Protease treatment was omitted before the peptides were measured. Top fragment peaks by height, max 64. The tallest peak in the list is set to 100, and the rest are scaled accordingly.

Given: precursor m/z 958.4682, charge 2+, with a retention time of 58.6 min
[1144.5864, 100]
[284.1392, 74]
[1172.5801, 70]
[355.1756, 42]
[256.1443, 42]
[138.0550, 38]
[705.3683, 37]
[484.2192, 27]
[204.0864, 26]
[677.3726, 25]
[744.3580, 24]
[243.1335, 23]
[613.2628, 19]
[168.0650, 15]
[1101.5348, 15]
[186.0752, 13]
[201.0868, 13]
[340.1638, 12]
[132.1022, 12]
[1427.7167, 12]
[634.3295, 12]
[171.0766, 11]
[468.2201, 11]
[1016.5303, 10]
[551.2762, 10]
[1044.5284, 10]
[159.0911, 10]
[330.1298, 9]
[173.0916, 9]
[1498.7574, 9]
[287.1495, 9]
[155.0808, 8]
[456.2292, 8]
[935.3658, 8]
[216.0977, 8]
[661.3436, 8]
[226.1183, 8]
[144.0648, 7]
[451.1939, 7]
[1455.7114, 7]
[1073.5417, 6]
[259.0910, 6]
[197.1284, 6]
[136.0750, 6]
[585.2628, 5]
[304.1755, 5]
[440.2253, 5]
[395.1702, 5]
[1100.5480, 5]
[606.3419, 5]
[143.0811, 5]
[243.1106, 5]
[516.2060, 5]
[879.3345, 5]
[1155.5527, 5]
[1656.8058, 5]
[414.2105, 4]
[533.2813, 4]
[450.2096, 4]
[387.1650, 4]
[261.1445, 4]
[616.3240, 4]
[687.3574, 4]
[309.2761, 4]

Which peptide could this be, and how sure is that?
FRTQTAPGGQGAPWAEEL (0.99)

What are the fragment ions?
- 1144.59: a12
- 1172.58: b12
- 355.18: int APW
- 705.37: b6
- 484.22: int PWAE
- 677.37: a6
- 744.36: y6
- 243.13: y2-H2O
- 613.26: int PWAEE
- 1101.53: b11
- 340.16: int PGGQ
- 132.10: y1
- 1427.72: a14
- 634.33: b5
- 468.22: int PGGQGA
- 1016.53: a10
- 551.28: b11++
- 1044.53: b10
- 159.09: Imm-W
- 330.13: int AEE
- 287.15: b2-NH3
- 226.12: int APG
- 1455.71: b14
- 1073.54: a11
- 304.18: b2
- 243.11: int GGQ
- 516.21: int WAEE
- 1155.55: b12-NH3
- 533.28: b4
- 387.17: int WAE
- 261.14: y2
- 616.32: b5-H2O
- 687.36: b6-H2O

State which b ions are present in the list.
b2, b4, b5, b6, b10, b11, b12 and b14.

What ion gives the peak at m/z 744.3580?
m/z 744.3580 is labelled y6, which refers to the last 6 residues (PWAEEL), charge 1+.

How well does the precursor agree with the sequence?
Referenced to the computed m/z of 958.4685, the error is -0.3 ppm.

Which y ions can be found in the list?
y1, y2 and y6.